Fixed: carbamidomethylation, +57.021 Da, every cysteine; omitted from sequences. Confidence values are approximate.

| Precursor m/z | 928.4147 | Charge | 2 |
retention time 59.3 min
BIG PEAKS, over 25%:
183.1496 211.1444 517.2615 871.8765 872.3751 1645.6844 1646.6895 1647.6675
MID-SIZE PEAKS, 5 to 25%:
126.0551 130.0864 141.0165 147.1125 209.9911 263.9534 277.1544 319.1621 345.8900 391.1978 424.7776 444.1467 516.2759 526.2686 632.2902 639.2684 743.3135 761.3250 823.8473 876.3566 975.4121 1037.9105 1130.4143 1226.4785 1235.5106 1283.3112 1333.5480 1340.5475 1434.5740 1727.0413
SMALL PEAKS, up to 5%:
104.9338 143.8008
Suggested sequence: LPPNTNDEVDEDPTGN(+0.98)K
Confidence: secure
PTMs: deamidation on N16 | Formula: C76H118N20O34 | Calculated mass: 1854.8119 Da | Protein's organism: Homo sapiens | Measured neutral mass: 1854.815 Da
Peaks accounted for: 130.0864 is y1-NH3, 147.1125 is y1, 183.1496 is a2, 211.1444 is b2, 319.1621 is y3, 517.2615 is y5, 632.2902 is y6, 743.3135 is y7-H2O, 761.3250 is y7, 871.8765 is y16^2+, 872.3751 is y16^2+ isotope, 876.3566 is y8, 975.4121 is y9, 1333.5480 is y12, 1434.5740 is y13, 1645.6844 is y15, 1646.6895 is y15 isotope

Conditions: Sample source (organism): Homo sapiens. Experimental condition: material: cell line. The proteins had been digested by trypsin. Which fragmentation method? HCD.